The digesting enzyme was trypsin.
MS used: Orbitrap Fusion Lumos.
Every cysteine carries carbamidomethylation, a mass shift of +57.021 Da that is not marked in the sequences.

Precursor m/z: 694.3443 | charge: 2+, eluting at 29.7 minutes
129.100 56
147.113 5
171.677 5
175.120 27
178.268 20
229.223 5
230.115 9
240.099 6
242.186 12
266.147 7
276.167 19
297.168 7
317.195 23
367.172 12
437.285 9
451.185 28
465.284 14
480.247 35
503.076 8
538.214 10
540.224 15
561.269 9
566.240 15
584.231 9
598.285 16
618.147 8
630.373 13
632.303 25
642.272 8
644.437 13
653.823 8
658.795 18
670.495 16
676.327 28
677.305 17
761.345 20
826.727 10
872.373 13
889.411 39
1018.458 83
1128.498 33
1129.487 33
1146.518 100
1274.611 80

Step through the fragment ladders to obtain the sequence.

Converting the precursor at m/z 694.3443 (2+) to neutral mass gives 1386.674 Da.

From the C-terminus, the y series, with water plus one proton (19.018) as its origin:
y1 175.120: +156.102 = R
y3 317.195: +142.075 = tentatively A + A
y5 561.269: +244.074 = a gap consistent with D + E, or M(+15.99) + P
y6 632.303: +71.034 = A
y7 761.345: +129.042 = E
y8 889.411: +128.066 = Q
y9 1018.458: +129.047 = E
y10 1146.518: +128.060 = Q
y11 1274.611: +128.093 = K
Remaining mass between the last y ion and MH+: 113.07 = L/I

From these steps alone: LKQEQEA{244.074}{142.075}R. L stands for leucine or isoleucine, which have the same mass.

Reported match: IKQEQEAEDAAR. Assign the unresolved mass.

ED accounts for the 244.074 gap (calc. 244.070).
AA accounts for the 142.075 gap (calc. 142.074).
Its calculated mass is 1386.674 Da, and the precursor gives 1386.674.

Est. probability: 99%
Ion assignments: [(175.120, "y1"), (242.186, "b2"), (317.195, "y3"), (561.269, "y5"), (598.285, "b11-H2O 2+"), (632.303, "y6"), (761.345, "y7"), (872.373, "y8-NH3"), (889.411, "y8"), (1018.458, "y9"), (1128.498, "y10-H2O"), (1129.487, "y10-NH3"), (1146.518, "y10"), (1274.611, "y11")]